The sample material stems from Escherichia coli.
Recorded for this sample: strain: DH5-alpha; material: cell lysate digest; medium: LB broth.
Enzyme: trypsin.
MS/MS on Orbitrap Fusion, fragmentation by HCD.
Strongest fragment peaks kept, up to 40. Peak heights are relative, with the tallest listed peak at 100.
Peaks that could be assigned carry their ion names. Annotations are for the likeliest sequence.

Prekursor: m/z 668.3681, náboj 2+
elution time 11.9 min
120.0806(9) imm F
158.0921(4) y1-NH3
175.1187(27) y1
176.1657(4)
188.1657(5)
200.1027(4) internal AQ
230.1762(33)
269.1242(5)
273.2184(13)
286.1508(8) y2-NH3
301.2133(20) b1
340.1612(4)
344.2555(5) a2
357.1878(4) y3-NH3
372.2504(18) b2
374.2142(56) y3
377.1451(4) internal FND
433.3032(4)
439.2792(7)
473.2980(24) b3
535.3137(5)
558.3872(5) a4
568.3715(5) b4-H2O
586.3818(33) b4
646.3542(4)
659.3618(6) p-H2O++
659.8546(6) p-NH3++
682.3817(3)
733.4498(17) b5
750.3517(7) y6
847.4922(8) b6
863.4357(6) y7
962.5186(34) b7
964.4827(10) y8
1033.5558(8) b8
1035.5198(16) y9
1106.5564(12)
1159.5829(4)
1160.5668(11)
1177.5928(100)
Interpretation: (tmt)-AATLFNDAQR
Confidence in the match: 0.99
Theoretical neutral mass: 1334.7146 Da
Explained intensity: 62%
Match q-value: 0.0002
From protein: Aminomethyltransferase (gcvT, Q8XD32)
Organism: Escherichia coli
Measured neutral mass: 1334.722 Da
Stretches of unproven order: none